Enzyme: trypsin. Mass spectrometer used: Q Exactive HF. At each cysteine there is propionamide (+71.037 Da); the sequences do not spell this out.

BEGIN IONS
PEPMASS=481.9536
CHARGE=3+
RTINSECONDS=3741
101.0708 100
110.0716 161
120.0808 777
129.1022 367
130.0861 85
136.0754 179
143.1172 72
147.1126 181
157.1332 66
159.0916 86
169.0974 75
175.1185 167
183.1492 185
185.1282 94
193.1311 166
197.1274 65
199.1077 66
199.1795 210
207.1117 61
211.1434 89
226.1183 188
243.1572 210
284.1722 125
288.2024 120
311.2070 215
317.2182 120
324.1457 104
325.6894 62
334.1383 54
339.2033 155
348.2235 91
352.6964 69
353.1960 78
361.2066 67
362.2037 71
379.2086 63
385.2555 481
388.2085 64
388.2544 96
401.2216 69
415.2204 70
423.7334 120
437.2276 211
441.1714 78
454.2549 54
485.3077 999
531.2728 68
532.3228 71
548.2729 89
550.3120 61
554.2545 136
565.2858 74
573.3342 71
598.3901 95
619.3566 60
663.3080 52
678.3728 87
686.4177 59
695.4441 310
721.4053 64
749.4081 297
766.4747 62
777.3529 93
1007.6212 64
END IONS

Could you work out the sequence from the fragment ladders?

Precursor m/z 481.9536, charge 3+, neutral mass 1442.839 Da.

y-ion ladder, read starting at the C-terminus, from H2O plus a proton (19.018):
y1 147.1126: +128.0948 = K
y3 317.2182: +170.1056 = a gap that fits A + V, or G + L/I (order open)
y4 388.2544: +71.0362 = A
y5 485.3077: +97.0533 = P
y6 598.3901: +113.0824 = L/I
y7 695.4441: +97.0540 = P
y8 766.4747: +71.0306 = A
y10 1007.6212: +241.1465 = a gap that fits L/I + Q (order open)
Mass difference, last y ion to MH+: 436.23 = a gap of unknown composition

b series | from N-terminus | start H+ (1.007):
b ion 437.2276: +436.2203 = a gap of unknown composition
b ion 550.3120: +113.0844 = L/I
b ion 678.3728: +128.0608 = Q
b ion 749.4081: +71.0353 = A

Together the steps give <gap 436.2203>LQAPLPA<gap 170.1056>K, with each open stretch written as its mass. L = Leu or Ile.

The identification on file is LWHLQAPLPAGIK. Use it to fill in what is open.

The gap of 436.2203 is LWH, calculated 436.222.
The gap of 170.1056 is GI, calculated 170.106.
The peptide's calculated mass is 1442.840 Da.

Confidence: very high, 99%
Assigned peaks:
mz,ion
101.07,imm(Q)
110.07,imm(H)
129.10,y1-H2O
130.09,y1-NH3
147.11,y1
159.09,imm(W)
226.12,int. PAG
243.16,y5^2
317.22,y3
339.20,int. LPAG
348.22,y7^2
379.21,int. HLQ
388.25,y4
415.22,b7-NH3^2
423.73,b7^2
437.23,b3
485.31,y5
550.31,b4
565.29,int. WHLQ
598.39,y6
678.37,b5
695.44,y7
749.41,b6
766.47,y8
1007.62,y10